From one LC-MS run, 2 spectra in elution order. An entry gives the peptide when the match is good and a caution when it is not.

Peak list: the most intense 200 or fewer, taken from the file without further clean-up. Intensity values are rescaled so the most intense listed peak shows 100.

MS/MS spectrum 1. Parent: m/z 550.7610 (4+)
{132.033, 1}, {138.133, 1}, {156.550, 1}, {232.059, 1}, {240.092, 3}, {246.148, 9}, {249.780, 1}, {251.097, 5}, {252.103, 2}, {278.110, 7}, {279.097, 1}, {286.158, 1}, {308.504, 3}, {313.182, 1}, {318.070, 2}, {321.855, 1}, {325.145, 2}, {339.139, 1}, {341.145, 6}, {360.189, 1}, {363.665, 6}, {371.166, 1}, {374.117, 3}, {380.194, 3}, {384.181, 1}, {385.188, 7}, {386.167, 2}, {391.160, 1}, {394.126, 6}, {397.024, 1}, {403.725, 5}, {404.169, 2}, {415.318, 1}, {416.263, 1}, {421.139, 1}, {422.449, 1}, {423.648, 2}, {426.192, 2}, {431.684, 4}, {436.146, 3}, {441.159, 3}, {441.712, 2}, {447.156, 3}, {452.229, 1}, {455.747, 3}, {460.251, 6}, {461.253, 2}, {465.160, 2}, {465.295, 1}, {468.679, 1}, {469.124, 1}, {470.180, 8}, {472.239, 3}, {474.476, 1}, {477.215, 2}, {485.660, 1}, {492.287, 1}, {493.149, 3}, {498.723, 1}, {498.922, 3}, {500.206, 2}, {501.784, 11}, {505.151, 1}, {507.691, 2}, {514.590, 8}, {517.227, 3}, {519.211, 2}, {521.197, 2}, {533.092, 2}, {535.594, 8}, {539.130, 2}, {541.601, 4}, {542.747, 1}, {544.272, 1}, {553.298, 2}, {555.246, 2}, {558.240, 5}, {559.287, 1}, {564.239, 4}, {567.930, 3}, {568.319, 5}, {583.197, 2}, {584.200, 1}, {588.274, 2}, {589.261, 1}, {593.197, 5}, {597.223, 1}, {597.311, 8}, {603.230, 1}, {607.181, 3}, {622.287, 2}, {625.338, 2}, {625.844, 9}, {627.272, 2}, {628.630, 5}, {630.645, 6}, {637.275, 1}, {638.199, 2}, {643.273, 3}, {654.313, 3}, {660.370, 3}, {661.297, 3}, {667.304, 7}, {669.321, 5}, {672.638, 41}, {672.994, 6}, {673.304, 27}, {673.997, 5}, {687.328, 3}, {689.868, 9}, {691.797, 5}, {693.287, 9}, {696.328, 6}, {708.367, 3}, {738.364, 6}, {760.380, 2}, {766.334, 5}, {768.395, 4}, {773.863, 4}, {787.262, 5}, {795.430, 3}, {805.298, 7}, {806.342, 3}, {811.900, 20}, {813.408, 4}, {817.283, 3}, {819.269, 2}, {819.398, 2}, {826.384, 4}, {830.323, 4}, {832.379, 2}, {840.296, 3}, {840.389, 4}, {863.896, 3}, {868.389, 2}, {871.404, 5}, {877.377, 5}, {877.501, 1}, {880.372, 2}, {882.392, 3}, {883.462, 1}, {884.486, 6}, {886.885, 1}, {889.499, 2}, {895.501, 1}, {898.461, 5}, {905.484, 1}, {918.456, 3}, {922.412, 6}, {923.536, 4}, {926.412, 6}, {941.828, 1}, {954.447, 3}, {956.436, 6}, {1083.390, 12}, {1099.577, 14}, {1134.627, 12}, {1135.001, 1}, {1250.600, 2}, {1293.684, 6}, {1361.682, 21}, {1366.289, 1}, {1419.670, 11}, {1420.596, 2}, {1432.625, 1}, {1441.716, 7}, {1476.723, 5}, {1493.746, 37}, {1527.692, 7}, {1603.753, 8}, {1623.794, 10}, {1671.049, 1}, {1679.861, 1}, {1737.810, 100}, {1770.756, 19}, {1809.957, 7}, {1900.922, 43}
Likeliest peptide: AIDYDEDEDGRPKVHVDAR (prob. 0.80); or none of these (prob. 0.20)
Marked peaks: 460.251 (y(4)) | 597.311 (y(5)) | 625.338 (y(11)++) | 689.868 (y(12)++) | 1493.746 (y(13)) | 811.900 (y(14)++) | 541.601 (y(14)+++) | 1737.810 (y(15)) | 672.638 (y(17)+++) | 1361.682 (y(12)-NH3) | 1476.723 (y(13)-NH3) | 738.364 (y(13)-H2O++) | 374.117 (internal EDE) | 394.126 (internal DYD) | 461.253 (y(4) 13C)

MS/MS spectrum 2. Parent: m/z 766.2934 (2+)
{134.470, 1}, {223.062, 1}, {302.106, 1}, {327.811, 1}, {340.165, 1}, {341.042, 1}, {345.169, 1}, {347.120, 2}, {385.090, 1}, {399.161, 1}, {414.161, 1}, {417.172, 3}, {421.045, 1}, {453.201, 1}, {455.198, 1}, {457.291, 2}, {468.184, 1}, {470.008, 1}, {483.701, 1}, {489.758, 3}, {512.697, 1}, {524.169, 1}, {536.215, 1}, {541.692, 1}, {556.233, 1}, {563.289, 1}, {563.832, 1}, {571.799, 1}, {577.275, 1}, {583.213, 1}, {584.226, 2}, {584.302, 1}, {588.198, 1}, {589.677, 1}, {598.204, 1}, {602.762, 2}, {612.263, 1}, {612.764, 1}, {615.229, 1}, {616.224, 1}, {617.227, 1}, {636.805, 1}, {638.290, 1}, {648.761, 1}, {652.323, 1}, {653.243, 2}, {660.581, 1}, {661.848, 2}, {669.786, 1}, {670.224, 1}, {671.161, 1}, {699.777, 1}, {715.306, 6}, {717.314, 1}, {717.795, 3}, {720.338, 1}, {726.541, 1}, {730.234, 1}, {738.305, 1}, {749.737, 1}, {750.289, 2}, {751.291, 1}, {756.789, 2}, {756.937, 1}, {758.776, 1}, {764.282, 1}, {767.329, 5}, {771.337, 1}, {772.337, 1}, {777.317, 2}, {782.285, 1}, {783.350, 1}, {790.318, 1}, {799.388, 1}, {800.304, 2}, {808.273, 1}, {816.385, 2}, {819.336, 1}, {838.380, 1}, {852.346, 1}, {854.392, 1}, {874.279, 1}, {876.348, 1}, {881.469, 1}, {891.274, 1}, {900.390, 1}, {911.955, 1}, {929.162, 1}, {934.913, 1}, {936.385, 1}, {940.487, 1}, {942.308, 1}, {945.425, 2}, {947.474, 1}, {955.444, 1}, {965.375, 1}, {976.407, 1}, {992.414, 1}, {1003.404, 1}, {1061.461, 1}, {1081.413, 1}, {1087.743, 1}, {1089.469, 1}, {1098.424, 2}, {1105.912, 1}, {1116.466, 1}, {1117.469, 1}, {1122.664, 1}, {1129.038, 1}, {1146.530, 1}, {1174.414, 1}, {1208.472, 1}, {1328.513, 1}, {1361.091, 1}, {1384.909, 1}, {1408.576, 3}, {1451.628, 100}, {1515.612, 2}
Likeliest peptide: unassigned

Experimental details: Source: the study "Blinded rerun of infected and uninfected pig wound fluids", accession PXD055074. Species of origin: Sus scrofa domesticus. The sample: material: wound fluid from dressing; time: 24 hours post infection (day 1); extract: endogenous peptides (30 kDa filtrate). enzyme=trypsin. MS/MS acquired on timsTOF HT.